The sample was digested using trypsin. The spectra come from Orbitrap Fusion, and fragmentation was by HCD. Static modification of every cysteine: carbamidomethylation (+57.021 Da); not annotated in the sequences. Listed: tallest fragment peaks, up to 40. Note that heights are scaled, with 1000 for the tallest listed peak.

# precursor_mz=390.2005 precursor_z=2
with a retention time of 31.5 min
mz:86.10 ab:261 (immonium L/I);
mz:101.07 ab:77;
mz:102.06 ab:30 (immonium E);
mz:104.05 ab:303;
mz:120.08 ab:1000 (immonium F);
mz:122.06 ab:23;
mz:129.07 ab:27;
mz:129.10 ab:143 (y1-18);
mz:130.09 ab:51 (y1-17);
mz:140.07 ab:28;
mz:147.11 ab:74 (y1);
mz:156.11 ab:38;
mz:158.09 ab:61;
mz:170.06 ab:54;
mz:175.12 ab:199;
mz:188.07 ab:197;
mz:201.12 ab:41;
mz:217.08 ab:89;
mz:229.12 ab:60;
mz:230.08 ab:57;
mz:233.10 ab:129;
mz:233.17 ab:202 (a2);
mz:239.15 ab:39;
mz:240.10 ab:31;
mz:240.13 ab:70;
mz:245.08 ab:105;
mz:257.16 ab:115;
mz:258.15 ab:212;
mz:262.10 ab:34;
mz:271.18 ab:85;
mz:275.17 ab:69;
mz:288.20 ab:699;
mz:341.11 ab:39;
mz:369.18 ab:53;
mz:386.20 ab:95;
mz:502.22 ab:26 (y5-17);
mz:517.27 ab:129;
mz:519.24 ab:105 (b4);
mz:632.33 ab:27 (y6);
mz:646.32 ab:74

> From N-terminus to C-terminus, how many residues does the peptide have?
7 residues.

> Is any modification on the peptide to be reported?
No modifications to list.

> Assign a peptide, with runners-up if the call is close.
FLEEGGK [0.95]

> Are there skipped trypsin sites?
No site was missed.

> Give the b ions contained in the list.
b4.